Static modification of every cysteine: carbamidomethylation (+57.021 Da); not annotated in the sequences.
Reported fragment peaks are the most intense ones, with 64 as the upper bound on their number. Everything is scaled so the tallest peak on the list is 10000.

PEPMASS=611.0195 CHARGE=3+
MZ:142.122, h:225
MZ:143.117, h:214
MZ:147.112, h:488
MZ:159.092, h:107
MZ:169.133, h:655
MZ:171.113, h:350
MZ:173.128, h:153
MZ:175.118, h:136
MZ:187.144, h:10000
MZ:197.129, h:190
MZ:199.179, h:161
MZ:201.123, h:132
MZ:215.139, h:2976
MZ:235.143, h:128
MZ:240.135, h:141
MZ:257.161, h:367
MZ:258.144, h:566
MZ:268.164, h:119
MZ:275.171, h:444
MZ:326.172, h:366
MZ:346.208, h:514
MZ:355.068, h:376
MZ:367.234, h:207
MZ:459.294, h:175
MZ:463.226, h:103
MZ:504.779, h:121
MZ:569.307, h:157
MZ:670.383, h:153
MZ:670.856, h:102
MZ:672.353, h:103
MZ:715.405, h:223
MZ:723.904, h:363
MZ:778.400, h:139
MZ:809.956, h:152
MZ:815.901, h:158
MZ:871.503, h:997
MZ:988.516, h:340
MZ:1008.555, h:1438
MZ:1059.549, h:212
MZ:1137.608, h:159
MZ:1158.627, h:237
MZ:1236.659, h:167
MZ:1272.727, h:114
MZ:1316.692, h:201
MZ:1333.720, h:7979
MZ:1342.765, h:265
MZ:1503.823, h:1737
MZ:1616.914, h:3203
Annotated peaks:
147.112 → y1 +K
275.171 → y2 +Q
346.208 → y3 +A
459.294 → y4 +L
715.405 → y6 +QQ
871.503 → y8 +GV
1008.555 → y9 +H
504.779 → y9 2+
1137.608 → y10 +E
569.307 → y10 2+
1236.659 → y11 +V
1333.720 → y12 +P
723.904 → y13 2+ +L
1503.823 → y14 +G
1616.914 → y15 +I
215.139 → b2 +TI
257.161 → y2-H2O
258.144 → y2-NH3
1316.692 → y12-NH3
197.129 → b2-H2O
367.234 → b4-H2O
187.144 → a2
143.117 → int IG-CO
171.113 → int IG
268.164 → int GLP
326.172 → int PVE
463.226 → int PVEH
Rank 1: TIIGLPVEHGVQQLAQK
Chance of being right: 99%
Elemental formula: C82H139N23O24 | Theoretical neutral mass: 1830.0363 Da | Bond coverage: 13 of 16 | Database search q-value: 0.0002 | Protein match: Uterine Lumin Expressed/locailized (ule-3, Q18947) | Residues: 175-191 | Species: Caenorhabditis elegans | Precursor neutral mass: 1830.037 Da | Order taken from the database: T1-I2, G10-V11

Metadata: Sample organism: Caenorhabditis elegans. Sample details: material: whole worm lysate, RNA bait pulldown; time: gravid adult; medium: NGM plates with E. coli HB101. Digestion protease: trypsin. The data come from Q Exactive. The software merged each recognised isotope cluster into one peak at charge 1.